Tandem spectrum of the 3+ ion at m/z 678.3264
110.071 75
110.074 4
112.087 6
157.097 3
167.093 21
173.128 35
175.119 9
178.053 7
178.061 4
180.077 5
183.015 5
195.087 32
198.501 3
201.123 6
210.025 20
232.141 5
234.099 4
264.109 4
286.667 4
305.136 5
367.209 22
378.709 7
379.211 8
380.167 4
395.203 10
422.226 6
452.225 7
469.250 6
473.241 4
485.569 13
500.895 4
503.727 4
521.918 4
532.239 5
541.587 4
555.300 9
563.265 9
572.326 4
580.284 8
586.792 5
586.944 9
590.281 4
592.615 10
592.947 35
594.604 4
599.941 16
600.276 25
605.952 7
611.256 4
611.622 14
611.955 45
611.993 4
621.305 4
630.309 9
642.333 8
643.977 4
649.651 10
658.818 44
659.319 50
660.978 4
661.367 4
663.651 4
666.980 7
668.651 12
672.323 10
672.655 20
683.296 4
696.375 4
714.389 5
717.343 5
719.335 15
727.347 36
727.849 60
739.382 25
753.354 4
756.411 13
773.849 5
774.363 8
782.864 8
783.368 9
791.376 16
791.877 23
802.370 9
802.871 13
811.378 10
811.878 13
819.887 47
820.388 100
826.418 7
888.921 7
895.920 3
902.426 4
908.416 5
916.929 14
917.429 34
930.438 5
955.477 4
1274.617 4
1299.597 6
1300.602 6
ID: SLGHGQHGSGSGQSPSPSRGR
Confidence in the match: 99%
Other possibilities: none
Formula: C80H129N33O30 | Calculated mass: 2031.9583 Da | Mass error: -0.5 ppm | Share of listed intensity explained: 54% | Backbone bonds with an ion: 13 of 20 | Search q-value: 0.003 | Protein: Hornerin (HRNR, Q86YZ3) | Organism: Homo sapiens
Peaks accounted for: 110.071: Imm-H | 727.849: y15^2 13C | 659.319: y14^2 13C | 819.887: y17^2 | 658.818: y14^2 | 727.347: y15^2 | 173.128: a2 | 739.382: y7-17 | 791.877: y16^2 13C | 367.209: a4 | 672.655: parent-17^3 | 791.376: y16^2 | 611.622: y19^3 | 916.929: y19^2 | 811.878: y17-17^2 13C | 756.411: y7 | 395.203: b4 | 592.615: y18^3 | 811.378: y17-17^2 | 672.323: parent-18^3 | 175.119: y1 | 783.368: y16-17^2 13C | 555.300: y5-17 | 630.309: y13^2 | 642.333: y6-17 | 580.284: b6 | 782.864: y16-17^2 | 774.363: b8 | 452.225: b5 | 826.418: y8-17 | 378.709: y7^2 | 422.226: y8^2 | 112.087: Imm-R-17 | 1300.602: y14-17 13C | 201.123: b2 | 1299.597: y14-17 | 908.416: y19-17^2 | 586.792: y12^2 | 232.141: y2 | 717.343: b7 | 572.326: y5 | 286.667: y5^2 | 380.167: internal-GHGQ | 621.305: y13-18^2

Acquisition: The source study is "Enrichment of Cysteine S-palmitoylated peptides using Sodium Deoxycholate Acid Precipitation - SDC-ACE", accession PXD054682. The study covers Acyrthosiphon pisum and Mus musculus. Recorded for this sample: material: tissue membrane protein fraction (pooled TMT mix of six tissues); tmt channels: kidney, heart, brain, liver, brown adipose tissue, white adipose tissue (2 replicates each), tissue mixture; extract: SDC-ACE enriched de-palmitoylated peptides; method: TMTpro labelling, high pH RP fractionation, Orbitrap Exploris 480, HCD; fraction: high pH fraction 01. Protease used: trypsin. Fragmentation type: HCD.